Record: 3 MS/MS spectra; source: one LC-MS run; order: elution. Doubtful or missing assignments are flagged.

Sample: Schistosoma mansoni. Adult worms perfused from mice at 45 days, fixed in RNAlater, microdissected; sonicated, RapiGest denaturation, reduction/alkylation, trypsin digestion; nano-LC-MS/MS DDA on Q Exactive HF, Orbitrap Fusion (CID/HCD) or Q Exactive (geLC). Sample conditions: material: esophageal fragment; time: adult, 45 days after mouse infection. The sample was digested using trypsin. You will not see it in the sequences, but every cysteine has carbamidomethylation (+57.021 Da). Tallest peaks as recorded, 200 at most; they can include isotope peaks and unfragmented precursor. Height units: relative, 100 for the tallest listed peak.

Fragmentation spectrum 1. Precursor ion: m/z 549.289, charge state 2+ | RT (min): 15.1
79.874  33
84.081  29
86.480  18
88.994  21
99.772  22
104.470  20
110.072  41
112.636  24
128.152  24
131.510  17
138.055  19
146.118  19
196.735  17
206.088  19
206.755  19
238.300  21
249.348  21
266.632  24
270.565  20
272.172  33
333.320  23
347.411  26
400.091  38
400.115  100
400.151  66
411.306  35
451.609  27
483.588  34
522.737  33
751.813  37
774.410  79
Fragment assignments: nothing assigned
Call: unassigned
Measured neutral mass: 1096.563 Da

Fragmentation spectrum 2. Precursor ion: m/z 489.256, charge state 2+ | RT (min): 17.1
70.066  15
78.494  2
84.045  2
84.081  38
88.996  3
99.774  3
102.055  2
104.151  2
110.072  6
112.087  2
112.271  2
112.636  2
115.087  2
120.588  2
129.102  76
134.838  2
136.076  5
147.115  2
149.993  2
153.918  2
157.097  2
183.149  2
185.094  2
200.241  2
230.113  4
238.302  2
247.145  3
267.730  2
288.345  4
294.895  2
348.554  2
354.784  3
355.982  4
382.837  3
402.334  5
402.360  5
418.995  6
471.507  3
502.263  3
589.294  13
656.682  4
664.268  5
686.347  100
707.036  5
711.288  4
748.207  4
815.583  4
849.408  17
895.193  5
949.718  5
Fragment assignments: nothing assigned
Call: not identified
Measured neutral mass: 976.497 Da

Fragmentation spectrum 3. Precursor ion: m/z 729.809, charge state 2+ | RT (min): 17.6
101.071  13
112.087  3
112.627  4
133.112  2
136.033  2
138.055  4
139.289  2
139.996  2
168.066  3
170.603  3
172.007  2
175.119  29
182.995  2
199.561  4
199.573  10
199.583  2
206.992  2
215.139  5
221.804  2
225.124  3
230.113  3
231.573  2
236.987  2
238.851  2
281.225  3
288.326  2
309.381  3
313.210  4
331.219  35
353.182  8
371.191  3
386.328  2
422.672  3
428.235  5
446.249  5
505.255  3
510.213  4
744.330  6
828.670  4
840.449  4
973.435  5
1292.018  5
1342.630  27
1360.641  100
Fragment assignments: nothing assigned
Call: not identified
Measured neutral mass: 1457.603 Da